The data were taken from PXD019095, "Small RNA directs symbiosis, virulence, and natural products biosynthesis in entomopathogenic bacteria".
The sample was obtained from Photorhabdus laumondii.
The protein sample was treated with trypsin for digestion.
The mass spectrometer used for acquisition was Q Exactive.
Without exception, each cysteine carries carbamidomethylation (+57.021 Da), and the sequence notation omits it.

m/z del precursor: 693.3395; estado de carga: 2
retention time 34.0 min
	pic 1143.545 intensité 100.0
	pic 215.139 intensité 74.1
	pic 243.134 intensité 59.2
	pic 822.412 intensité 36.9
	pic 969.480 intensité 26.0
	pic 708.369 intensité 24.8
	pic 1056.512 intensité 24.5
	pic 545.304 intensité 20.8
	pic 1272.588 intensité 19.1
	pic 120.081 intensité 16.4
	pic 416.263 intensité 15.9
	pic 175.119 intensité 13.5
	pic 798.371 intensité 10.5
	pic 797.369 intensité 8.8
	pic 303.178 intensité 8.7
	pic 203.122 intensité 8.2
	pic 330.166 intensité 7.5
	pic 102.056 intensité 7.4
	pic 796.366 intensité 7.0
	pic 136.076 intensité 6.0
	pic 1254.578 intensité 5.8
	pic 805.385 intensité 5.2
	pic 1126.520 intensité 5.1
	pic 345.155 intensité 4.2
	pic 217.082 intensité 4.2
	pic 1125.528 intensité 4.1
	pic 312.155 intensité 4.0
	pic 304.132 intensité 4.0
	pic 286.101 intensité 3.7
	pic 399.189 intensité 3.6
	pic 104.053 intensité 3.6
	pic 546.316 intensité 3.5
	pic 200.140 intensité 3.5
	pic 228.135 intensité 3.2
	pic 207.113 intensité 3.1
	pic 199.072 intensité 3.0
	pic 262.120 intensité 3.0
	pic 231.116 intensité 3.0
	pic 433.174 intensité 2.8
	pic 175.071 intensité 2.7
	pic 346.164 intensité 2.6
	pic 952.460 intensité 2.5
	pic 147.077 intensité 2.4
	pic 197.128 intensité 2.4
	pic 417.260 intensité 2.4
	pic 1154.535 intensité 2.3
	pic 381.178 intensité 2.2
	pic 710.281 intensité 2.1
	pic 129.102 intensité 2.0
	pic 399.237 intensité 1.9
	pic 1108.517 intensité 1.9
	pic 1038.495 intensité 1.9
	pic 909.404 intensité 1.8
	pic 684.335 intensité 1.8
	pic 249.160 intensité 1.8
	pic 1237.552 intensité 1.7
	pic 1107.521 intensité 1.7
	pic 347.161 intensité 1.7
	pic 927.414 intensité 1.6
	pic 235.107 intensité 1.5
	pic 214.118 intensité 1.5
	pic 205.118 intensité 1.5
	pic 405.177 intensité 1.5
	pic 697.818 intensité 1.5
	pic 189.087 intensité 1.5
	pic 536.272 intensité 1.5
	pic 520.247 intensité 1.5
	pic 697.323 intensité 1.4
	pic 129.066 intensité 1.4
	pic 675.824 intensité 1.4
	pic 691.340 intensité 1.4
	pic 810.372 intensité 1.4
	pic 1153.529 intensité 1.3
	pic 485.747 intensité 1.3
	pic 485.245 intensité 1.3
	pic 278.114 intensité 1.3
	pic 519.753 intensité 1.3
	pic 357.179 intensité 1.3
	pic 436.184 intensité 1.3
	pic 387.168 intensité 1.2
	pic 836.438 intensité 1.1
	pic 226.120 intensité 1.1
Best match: IESSFNYELQR 0.99
Modifications: none | Chemical formula: C61H92N16O21 | Monoisotopic mass: 1384.6623 Da | Precursor mass error: +1.6 ppm | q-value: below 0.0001 | Observed mass: 1384.664 Da | Stretches of unproven order: none
Peak assignments: 175.119 = y1, 303.178 = y2, 416.263 = y3, 545.304 = y4, 708.369 = y5, 822.412 = y6, 969.480 = y7, 485.245 = y7^2, 1056.512 = y8, 1143.545 = y9, 1272.588 = y10, 243.134 = b2, 330.166 = b3, 399.237 = y3-17, 691.340 = y5-17, 805.385 = y6-17, 952.460 = y7-17, 1038.495 = y8-18, 519.753 = y8-18^2, 520.247 = y8-17^2, 1125.528 = y9-18, 1126.520 = y9-17, 1254.578 = y10-18, 312.155 = b3-18, 399.189 = b4-18, 215.139 = a2, 684.335 = precursor-18^2, 147.077 = int. SS-28, 175.071 = int. SS, 189.087 = int. ES-28, 199.072 = int. ES-18, 207.113 = int. SF-28, 217.082 = int. ES, 235.107 = int. SF, 262.120 = int. FN, 278.114 = int. NY, 436.184 = int. SSFN, 102.056 = immonium E, 120.081 = immonium F, 136.076 = immonium Y, 417.260 = y3 13C, 485.747 = y7^2 13C, 546.316 = y4 13C